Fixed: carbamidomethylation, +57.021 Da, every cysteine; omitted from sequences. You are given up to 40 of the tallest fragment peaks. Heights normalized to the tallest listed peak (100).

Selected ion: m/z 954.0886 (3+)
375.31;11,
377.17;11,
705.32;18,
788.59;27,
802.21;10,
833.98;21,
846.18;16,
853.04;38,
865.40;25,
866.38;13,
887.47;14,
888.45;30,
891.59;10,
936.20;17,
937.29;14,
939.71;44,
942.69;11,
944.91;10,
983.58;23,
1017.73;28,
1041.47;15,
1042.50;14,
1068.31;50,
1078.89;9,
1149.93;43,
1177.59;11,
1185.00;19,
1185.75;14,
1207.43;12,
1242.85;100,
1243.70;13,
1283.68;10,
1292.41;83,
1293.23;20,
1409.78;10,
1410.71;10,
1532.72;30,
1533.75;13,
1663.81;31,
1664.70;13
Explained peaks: 705.32 is y(5)+, 1409.78 is y(10)+, 833.98 is y(12)++, 939.71 is y(14)++, 1017.73 is y(15)++, 1068.31 is y(16)++, 1149.93 is y(17)++, 1185.00 is y(18)++, 1242.85 is y(19)++, 1292.41 is y(20)++, 377.17 is b(3)+, 983.58 is b(8)+, 1078.89 is b(17)++, 1207.43 is b(19)++, 1177.59 is b(10)-NH3+, 1410.71 is y(10)+ 13C
Match: NYVDAYTRPNPCPEEYWWASWR
Confidence in the match: 99%
Could also be: none in contention
PTMs: only the fixed ones
Molecular formula: C132H174N34O37S
Theoretical neutral mass: 2859.2500 Da
Precursor error: -2.1 ppm
Matched intensity: 54%
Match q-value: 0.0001
From protein: NADH-ubiquinone oxidoreductase complex I subunit (Tb11.01.1690, Q383T6)
Residues: 105-126
Order taken from the database: N1-Y2, P9-N10, P11-C12, P13-W17, W18-A19, S20-R22

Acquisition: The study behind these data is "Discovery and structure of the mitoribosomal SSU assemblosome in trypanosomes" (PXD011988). The origin of the sample is Trypanosoma brucei brucei TREU927. The sample: strain: TREU927; material: affinity-purified mitoribosomal small subunit assembly intermediate. enzyme=trypsin. MS/MS acquired on LTQ Orbitrap Elite. Expect fragment mass errors of up to 0.5 m/z.